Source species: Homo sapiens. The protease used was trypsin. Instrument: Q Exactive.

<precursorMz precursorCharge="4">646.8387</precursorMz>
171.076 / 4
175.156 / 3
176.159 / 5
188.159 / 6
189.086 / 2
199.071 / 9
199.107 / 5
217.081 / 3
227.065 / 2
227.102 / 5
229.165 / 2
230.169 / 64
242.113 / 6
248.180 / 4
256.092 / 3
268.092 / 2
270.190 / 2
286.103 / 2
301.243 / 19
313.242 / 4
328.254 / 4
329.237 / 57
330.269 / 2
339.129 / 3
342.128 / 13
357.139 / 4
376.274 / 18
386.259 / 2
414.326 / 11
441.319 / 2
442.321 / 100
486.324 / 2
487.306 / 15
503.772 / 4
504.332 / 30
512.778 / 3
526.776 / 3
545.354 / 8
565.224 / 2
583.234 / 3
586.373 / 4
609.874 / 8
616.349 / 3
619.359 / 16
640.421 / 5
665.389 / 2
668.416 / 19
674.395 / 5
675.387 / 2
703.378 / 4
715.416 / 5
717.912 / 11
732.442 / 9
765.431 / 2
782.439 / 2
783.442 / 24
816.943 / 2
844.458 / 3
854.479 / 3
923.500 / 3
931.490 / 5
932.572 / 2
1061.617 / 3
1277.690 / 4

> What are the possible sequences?
[TMT6plex]-VIPEDAS[Phospho]ESEEK[TMT6plex]LDQK[TMT6plex]
Estimated confidence: high, 99%
Lower-ranked matches: n/a

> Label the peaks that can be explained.
  376.274 y1
  504.332 y2
  619.359 y3
  732.442 y4
  545.354 y5 2+
  609.874 y6 2+
  674.395 y7 2+
  717.912 y8 2+
  782.439 y9 2+
  329.237 b1
  442.321 b2
  668.416 b4
  783.442 b5
  854.479 b6
  486.324 y2-H2O
  487.306 y2-NH3
  715.416 y4-NH3
  665.389 y7-H2O 2+
  816.943 y10-H3PO4 2+
  765.431 b5-H2O
  923.500 b7-H3PO4
  301.243 a1
  414.326 a2
  640.421 a4
  189.086 int(ES-CO)
  199.071 int(ES-H2O)
  199.107 int(PE-CO)
  217.081 int(ES)
  227.102 int(PE)
  342.128 int(PED)
  586.373 int(K[TMT6plex]LD)
  616.349 int(EEK[TMT6plex])
  703.378 int(SEEK[TMT6plex])
  230.169 tag ion

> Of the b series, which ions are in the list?
b1, b2, b4, b5 and b6.

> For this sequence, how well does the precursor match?
Compared with the calculated m/z (646.8395), the error amounts to -1.3 ppm.

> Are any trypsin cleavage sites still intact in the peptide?
The count is 1, after K12.